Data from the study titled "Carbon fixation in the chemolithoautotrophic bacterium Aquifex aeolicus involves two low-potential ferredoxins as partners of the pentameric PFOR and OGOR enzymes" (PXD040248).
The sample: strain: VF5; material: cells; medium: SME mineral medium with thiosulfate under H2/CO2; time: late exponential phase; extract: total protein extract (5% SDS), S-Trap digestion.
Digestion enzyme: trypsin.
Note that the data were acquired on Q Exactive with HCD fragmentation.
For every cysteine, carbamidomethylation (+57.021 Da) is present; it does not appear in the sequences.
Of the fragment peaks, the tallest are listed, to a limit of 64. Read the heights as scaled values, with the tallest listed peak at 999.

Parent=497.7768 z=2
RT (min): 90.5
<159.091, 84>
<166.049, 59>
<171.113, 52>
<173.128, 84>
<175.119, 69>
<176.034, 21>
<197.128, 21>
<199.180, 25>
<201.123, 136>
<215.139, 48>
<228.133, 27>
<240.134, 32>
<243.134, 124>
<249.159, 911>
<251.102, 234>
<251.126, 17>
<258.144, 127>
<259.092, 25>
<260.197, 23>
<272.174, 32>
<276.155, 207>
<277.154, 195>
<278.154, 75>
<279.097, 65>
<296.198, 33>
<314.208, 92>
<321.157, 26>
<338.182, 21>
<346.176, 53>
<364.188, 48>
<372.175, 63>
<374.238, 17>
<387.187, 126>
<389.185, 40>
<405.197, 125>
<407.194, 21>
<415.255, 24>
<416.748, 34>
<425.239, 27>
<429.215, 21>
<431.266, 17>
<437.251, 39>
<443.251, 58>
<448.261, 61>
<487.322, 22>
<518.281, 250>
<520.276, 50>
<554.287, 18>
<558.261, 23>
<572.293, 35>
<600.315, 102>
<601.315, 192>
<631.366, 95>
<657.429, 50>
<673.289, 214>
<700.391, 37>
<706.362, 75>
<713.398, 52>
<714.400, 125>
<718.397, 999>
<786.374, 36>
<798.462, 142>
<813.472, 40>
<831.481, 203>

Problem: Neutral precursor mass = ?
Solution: (m/z − 1.00728) × 2 = 993.539 Da.

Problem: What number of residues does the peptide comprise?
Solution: Residues: 8.

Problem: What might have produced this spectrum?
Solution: YLSILEEK
Probability: 99%
Close rivals: -

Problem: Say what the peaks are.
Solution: 173.128 int LS-CO | 201.123 int LS | 215.139 int LE-CO | 243.134 int LE | 249.159 a2+ | 258.144 y2-H2O+ | 259.092 int EE | 276.155 y2+ | 277.154 b2+ | 296.198 int LSI-H2O | 314.208 int LSI | 346.176 b3-H2O+ | 364.188 b3+ | 372.175 int LEE | 387.187 y3-H2O+ | 405.197 y3+ | 443.251 int SILE | 518.281 y4+ | 631.366 y5+ | 700.391 y6-H2O+ | 718.397 y6+ | 813.472 y7-H2O+ | 831.481 y7+
Probable second peptide in the scan: TREGNDLWLEMK/3 at m/z 497.91, with 278.154 y2+ | 407.194 y3+ | 520.276 y4+ | 558.261 b5+ | 673.289 b6+ | 706.362 y5+ | 786.374 b7+